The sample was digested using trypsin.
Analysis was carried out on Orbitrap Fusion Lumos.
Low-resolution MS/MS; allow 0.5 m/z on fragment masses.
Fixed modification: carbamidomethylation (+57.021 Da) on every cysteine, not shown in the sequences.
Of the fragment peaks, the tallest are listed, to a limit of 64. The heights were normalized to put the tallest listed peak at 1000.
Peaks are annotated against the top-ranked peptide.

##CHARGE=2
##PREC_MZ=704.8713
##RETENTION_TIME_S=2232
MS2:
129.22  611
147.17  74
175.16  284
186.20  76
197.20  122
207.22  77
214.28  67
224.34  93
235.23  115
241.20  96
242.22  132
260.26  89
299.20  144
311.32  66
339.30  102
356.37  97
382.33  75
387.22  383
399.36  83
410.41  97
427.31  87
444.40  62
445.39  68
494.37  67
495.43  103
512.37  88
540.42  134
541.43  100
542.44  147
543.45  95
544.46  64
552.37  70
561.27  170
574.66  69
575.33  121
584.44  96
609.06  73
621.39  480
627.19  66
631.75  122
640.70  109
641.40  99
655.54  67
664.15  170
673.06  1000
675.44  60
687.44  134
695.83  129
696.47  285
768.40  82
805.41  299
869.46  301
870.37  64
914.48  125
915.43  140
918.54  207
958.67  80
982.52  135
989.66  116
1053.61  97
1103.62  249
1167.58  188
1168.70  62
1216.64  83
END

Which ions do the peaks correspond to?
y1: 175.16
y3: 387.22
y5: 621.39
y6: 768.40
y7: 869.46
y8: 982.52
y9: 1053.61
y10: 1167.58
y10^2: 584.44
b2: 242.22
b3: 356.37
b4: 427.31
b5: 540.42
b6: 641.40
b2-H2O: 224.34
b3-NH3: 339.30
b4-NH3: 410.41
b11-H2O: 1216.64
a2: 214.28
a4: 399.36
a5: 512.37
prec-H2O^2: 695.83
y7 M+1: 870.37
y10 M+1: 1168.70

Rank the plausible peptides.
#1 KLNALTM(+15.99)PHPDR	99%

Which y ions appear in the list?
y1, y3, y5, y6, y7, y8, y9 and y10.

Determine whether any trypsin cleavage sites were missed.
1 (after K1).

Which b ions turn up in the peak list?
b2, b3, b4, b5 and b6.